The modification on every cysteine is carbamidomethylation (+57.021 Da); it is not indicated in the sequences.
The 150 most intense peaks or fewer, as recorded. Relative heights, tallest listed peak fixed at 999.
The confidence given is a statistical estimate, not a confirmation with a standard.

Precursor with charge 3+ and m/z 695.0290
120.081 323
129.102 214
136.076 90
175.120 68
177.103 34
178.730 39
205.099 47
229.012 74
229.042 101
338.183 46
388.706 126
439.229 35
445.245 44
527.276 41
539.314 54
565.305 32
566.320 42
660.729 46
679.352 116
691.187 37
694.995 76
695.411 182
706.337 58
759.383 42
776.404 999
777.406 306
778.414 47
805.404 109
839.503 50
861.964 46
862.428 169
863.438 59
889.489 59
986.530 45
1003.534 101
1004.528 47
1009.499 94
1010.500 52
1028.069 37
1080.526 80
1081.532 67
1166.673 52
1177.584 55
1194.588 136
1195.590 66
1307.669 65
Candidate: KN(deam)LEGYVGFANLPNQVYR
Probability: 0.85
Theoretical neutral mass: 2082.0534 Da
Explained intensity: 74%
Bond coverage: 11 of 17
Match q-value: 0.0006
Taxon: Homo sapiens
Order not shown by the fragments: K1-Y6, Q15-V16
Fragment ions:
F immonium 120.08
Y immonium 136.08
y1 175.12
int(GF-CO) 177.10
int(GF) 205.10
y2 338.18
y6++ 388.71
int(NLPN) 439.23
y7++ 445.25
y4 565.31
y5 679.35
b6 706.34
y6-NH3 759.38
y6 776.40
y6 M+1 777.41
y6 M+2 778.41
b7 805.40
b8 862.43
b8 M+1 863.44
y7 889.49
y8 1003.53
b9 1009.50
b9 M+1 1010.50
b10 1080.53
b10 M+1 1081.53
b11 1194.59
b11 M+1 1195.59
b12 1307.67

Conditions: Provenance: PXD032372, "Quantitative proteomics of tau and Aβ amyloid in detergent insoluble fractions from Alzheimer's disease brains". The sample was taken from Homo sapiens. Sample details: material: frontal cortex; clinical group: Alzheimer's disease. Protein cleavage by Lys-N. Run on Orbitrap Eclipse, fragmented with HCD.